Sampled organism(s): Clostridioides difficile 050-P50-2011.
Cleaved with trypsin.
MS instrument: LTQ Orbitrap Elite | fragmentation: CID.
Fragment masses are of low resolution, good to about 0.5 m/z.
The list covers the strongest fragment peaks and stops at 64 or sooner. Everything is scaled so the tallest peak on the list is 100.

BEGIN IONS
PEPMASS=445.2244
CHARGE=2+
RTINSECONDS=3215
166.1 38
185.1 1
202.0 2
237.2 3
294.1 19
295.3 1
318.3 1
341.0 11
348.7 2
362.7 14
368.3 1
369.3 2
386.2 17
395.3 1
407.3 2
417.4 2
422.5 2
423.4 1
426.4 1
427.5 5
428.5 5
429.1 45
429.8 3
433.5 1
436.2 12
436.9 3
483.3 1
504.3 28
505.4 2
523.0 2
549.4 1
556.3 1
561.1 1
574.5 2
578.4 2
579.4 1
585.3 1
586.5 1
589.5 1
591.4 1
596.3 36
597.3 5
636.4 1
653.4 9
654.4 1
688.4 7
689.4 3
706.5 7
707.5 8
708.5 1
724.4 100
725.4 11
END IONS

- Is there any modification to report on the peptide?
  The answer is no.

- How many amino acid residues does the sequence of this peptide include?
  9 residues long.

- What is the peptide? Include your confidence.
  SNPSPIGAF (prob. 0.99)

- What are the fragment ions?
  166.1	y1
237.2	y2
294.1	y3
407.3	y4
504.3	y5
688.4	y7
202.0	b2
386.2	b4
596.3	b6
653.4	b7
724.4	b8
369.3	b4-NH3
706.5	b8-H2O
707.5	b8-NH3
436.2	precursor-H2O++
505.4	y5 iso1
597.3	b6 iso1
654.4	b7 iso1
689.4	y7 iso1
708.5	b8-NH3 iso1
725.4	b8 iso1

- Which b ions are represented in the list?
  b2, b4, b6, b7 and b8.

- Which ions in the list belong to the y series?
  y1, y2, y3, y4, y5 and y7.

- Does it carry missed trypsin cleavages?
  There are none.